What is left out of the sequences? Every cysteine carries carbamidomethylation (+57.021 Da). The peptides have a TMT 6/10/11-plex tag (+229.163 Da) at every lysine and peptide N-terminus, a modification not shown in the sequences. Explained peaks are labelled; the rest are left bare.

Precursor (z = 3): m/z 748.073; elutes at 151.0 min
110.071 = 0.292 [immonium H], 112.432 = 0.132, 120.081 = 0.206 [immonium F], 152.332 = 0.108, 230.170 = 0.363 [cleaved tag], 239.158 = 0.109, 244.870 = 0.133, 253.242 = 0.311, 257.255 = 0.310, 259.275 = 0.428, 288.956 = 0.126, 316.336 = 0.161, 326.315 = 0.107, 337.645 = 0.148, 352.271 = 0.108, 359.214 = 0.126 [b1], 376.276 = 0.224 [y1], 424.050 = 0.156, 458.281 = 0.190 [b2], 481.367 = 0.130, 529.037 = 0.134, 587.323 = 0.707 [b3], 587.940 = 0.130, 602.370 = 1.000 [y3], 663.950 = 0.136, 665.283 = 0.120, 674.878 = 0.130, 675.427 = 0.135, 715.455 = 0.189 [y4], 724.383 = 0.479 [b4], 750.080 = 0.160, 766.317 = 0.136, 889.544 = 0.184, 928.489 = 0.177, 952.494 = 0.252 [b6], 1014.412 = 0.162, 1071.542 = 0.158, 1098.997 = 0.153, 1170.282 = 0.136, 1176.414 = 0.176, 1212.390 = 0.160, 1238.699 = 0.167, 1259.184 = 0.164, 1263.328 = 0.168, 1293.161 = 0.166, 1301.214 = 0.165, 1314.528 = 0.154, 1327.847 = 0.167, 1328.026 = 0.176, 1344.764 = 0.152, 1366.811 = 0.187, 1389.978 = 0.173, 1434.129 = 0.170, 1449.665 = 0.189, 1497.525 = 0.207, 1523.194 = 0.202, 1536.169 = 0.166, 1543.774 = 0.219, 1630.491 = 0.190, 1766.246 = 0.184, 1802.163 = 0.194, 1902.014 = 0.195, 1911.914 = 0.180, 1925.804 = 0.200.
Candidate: EVEHIDIAFEDIPEK
Confidence: firm
Modified residues: only the fixed ones; Monoisotopic mass: 2241.1935 Da; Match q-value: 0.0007

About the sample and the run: Sample source (organism): Mytilus galloprovincialis. Experimental condition: run type: fraction series; material: gills; mixed conditions: control, solvent control (acetone) and TDCPP 10 µg/L at 7 and 28 days; extract: high pH reversed-phase peptide fraction; fraction: fraction 3. Proteins were proteolysed with trypsin. The mass spectrometer was LTQ Orbitrap Elite.